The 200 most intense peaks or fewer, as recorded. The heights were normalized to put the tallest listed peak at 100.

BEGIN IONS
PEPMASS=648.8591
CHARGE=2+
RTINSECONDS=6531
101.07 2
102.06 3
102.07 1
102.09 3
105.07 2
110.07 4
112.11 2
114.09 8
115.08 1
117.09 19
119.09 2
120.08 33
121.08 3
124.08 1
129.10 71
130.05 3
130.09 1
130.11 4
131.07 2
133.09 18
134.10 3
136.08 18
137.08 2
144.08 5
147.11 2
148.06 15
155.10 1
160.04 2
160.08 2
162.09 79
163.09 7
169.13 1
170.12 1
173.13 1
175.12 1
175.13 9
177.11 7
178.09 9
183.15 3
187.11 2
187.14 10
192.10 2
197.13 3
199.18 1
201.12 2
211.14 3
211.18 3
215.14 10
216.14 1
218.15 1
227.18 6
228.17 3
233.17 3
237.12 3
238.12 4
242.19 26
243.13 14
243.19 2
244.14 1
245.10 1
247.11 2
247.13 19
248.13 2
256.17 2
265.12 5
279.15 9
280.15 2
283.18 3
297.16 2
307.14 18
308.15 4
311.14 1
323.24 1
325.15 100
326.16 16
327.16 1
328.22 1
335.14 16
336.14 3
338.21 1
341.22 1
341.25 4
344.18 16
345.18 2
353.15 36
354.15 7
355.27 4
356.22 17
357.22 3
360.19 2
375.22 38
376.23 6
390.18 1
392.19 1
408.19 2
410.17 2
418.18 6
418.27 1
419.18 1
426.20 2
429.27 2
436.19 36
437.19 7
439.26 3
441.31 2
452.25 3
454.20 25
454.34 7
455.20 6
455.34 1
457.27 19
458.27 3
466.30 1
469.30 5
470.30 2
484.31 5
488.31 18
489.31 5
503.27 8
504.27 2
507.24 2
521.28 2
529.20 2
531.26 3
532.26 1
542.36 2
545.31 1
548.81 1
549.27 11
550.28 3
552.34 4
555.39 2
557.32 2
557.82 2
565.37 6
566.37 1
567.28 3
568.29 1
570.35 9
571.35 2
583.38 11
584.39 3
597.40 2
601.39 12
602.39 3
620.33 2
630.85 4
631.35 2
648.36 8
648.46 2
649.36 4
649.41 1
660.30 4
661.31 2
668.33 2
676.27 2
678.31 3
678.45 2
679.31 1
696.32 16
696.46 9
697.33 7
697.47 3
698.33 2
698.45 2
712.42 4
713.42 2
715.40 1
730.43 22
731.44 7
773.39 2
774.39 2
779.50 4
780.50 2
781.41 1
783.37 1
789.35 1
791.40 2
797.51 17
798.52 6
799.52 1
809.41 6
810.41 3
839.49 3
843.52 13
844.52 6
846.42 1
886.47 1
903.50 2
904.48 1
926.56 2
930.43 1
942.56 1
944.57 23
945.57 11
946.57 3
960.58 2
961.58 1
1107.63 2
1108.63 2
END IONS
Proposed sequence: [Acetyl]-FYTIEILKVE
Match confidence: 0.99
Lower-ranked matches: none close
Modified residues: acetylation on the N-terminus
Calculated monoisotopic mass: 1295.7013 Da
Intensity explained: 67%
Protein's organism: Homo sapiens
Precursor neutral mass: 1295.704 Da
Fragment annotation: 102.06 imm E, 120.08 imm F, 121.08 imm F M+1, 130.05 y1-H2O, 136.08 imm Y, 137.08 imm Y M+1, 148.06 y1, 162.09 a1, 163.09 a1 M+1, 187.14 int TI-CO, 197.13 int TI-H2O, 199.18 int IL-CO, 215.14 int TI, 216.14 int TI M+1, 227.18 int IL, 228.17 int KV, 237.12 int YT-CO, 242.19 int LK, 243.13 int IE, 243.19 int LK M+1, 244.14 int IE M+1, 247.11 int YT-H2O, 247.13 y2, 248.13 y2 M+1, 265.12 int YT, 325.15 a2, 326.16 a2 M+1, 327.16 a2 M+2, 335.14 b2-H2O, 336.14 b2-H2O M+1, 338.21 int IEI-H2O, 341.25 int LKV, 344.18 int TIE, 345.18 int TIE M+1, 353.15 b2, 354.15 b2 M+1, 355.27 int ILK, 356.22 int IEI, 357.22 int IEI M+1, 375.22 y3, 376.23 y3 M+1, 426.20 a3, 436.19 b3-H2O, 437.19 b3-H2O M+1, 454.20 b3, 454.34 int ILKV, 455.20 b3 M+1, 455.34 int ILKV M+1, 457.27 int TIEI, 458.27 int TIEI M+1, 469.30 int IEIL, 470.30 int IEIL M+1, 484.31 int EILK, 488.31 y4, 489.31 y4 M+1, 507.24 int YTIE, 545.31 y9-H2O++, 549.27 b4-H2O, 550.28 b4-H2O M+1, 567.28 b4, 568.29 b4 M+1, 583.38 y5-H2O, 584.39 y5-H2O M+1, 601.39 y5, 602.39 y5 M+1, 668.33 a5, 678.31 b5-H2O, 679.31 b5-H2O M+1, 696.32 b5, 697.33 b5 M+1, 698.33 b5 M+2, 712.42 y6-H2O, 713.42 y6-H2O M+1, 730.43 y6, 731.44 y6 M+1, 781.41 a6, 791.40 b6-H2O, 809.41 b6, 810.41 b6 M+1, 843.52 y7, 844.52 y7 M+1, 904.48 b7-H2O, 926.56 y8-H2O, 944.57 y8, 945.57 y8 M+1, 946.57 y8 M+2, 1107.63 y9, 1108.63 y9 M+1

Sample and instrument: The sample originates from Homo sapiens. Acquired with HCD fragmentation.